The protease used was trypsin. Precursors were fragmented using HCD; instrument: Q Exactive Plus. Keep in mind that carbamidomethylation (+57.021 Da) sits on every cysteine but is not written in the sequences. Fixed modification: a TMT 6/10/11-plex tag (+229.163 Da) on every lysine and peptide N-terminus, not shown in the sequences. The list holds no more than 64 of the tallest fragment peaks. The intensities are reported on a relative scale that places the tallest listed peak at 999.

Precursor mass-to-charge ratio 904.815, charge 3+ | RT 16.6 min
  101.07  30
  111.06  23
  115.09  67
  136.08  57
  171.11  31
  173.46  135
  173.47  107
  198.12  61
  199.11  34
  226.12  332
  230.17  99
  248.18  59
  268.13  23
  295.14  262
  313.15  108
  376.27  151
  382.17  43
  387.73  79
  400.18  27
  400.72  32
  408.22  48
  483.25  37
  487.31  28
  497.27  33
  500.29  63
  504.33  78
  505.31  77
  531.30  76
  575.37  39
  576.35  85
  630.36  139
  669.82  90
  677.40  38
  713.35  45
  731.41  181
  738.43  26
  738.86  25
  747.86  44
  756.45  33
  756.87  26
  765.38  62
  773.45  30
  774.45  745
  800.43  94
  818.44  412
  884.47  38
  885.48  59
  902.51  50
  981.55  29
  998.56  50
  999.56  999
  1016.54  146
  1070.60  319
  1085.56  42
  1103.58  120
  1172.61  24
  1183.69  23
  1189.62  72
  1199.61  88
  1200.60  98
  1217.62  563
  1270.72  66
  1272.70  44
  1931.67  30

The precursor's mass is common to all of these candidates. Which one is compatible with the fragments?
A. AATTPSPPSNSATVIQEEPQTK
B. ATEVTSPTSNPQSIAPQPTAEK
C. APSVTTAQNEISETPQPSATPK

(B)
Number of matched b and y ions: 1 for A, 19 for B and 1 for C.

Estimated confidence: 0.99
Interpreted peaks: 999.56 is y7; 774.45 is y5; 1217.62 is b10; 818.44 is b6; 226.12 is int PQ; 1070.60 is y8; 295.14 is int PQS-H2O; 731.41 is b5; 376.27 is y1; 1016.54 is b8; 630.36 is b4; 1103.58 is b9; 313.15 is int PQS; 230.17 is tag ion; 1200.60 is b10-NH3; 800.43 is b6-H2O; 1199.61 is b10-H2O; 576.35 is y3; 387.73 is y5++; 505.31 is y2; 531.30 is b3; 1189.62 is a10; 1270.72 is y10; 500.29 is y7++; 198.12 is int PQ-CO; 885.48 is y6-NH3; 902.51 is y6; 1085.56 is b9-H2O; 677.40 is y4; 199.11 is int PT; 497.27 is int PQSIA; 756.45 is y5-H2O; 171.11 is int PT-CO; 101.07 is Q immonium; 981.55 is y7-H2O; 487.31 is y2-H2O; 400.18 is int PTSN; 1183.69 is y9